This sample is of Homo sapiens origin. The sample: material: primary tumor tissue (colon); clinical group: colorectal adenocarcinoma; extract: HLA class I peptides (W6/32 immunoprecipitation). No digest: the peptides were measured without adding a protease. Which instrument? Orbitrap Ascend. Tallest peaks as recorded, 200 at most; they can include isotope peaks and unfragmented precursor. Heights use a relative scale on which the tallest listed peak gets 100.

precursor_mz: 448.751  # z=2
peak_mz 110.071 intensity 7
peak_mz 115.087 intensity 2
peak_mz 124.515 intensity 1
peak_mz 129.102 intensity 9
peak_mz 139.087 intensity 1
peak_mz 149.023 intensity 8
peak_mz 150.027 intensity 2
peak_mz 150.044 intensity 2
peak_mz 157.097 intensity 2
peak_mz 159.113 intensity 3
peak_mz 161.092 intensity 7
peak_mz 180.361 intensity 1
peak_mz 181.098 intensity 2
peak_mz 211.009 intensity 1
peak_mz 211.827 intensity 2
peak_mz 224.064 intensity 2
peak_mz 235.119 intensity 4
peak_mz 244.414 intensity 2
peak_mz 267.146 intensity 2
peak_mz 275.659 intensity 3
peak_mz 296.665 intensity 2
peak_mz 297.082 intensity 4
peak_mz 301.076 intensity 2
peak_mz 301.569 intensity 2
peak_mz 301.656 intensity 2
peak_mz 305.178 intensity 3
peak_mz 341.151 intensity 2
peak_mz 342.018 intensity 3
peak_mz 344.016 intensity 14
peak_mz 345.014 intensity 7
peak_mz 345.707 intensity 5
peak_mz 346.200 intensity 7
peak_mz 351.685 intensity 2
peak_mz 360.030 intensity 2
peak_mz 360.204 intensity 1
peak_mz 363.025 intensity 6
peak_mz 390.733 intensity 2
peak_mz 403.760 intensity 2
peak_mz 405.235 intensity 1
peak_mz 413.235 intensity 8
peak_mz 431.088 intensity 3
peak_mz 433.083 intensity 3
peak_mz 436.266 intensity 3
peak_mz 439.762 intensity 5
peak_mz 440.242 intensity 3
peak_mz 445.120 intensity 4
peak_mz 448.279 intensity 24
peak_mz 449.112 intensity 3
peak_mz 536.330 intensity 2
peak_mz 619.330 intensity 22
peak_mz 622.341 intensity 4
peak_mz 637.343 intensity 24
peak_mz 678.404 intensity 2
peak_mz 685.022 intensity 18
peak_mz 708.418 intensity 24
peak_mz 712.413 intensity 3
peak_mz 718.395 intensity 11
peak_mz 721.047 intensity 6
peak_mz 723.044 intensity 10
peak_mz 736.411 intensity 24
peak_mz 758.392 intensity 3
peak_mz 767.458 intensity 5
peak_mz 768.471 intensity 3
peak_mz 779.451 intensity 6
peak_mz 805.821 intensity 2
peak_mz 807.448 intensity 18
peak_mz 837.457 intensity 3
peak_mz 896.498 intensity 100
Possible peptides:
#1 KAVHNSVAA, 98%
Elemental formula: C38H65N13O12; Monoisotopic mass: 895.4876 Da; Matched intensity: 53%; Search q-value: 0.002; Source protein: Zinc finger CCHC domain-containing protein 3 (ZCCHC3, Q9NUD5); Observed mass: 895.487 Da; Stretches of unproven order: K1-H4
Ion assignments: 896.498 (precursor+) | 736.411 (b7+) | 637.343 (b6+) | 708.418 (a7+) | 619.330 (b6-H2O+) | 807.448 (b8+) | 718.395 (b7-H2O+) | 161.092 (y2+) | 110.071 (imm(H)) | 779.451 (a8+) | 440.242 (precursor-NH3++) | 436.266 (b4+) | 275.659 (b5++) | 267.146 (b5-NH3++)